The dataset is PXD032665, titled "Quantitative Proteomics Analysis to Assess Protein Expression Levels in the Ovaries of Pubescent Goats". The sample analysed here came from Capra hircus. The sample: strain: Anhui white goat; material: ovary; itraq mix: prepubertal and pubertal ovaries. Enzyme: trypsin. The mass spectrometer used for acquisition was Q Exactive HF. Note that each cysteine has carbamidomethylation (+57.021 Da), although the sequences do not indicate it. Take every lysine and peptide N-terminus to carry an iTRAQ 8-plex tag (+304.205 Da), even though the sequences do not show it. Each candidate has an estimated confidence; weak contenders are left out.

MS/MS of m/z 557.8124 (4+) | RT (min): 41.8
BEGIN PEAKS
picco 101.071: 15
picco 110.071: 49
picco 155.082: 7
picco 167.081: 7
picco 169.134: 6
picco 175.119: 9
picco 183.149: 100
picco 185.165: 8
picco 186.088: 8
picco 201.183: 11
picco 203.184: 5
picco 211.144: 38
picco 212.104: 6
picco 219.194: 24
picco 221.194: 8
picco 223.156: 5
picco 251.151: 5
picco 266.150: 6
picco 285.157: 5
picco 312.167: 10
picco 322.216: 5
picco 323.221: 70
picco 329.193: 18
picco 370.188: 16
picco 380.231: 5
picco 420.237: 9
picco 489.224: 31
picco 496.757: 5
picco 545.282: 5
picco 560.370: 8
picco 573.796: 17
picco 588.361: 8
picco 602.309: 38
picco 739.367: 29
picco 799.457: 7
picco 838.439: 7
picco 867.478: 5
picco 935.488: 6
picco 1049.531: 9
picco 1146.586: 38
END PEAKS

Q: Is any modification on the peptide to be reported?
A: Negative.

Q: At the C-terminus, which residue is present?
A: Arginine, i.e. R.

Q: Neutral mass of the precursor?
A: Applying (m/z − 1.00728) × 4 yields 2227.220 Da.

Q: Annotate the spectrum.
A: imm(H) (110.071), y11 (1146.586), y5 (602.309), y4 (489.224), y6 (739.367), y3 (329.193), y11²⁺ (573.796), y6²⁺ (370.188), imm(Q) (101.071), y3-NH3 (312.167), y10 (1049.531), y1 (175.119), internal-GQ (186.088), internal-PG (155.082), y7 (838.439), internal-PGG (212.104), y8 (935.488), internal-HL-CO (223.156), internal-HL (251.151), y9²⁺ (496.757), internal-PGGPVH (545.282), internal-VGQ (285.157)

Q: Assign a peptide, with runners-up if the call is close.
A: {"PIVGQPSVPGGPVHLCPGR": "confident"}

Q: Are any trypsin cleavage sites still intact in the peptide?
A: None present.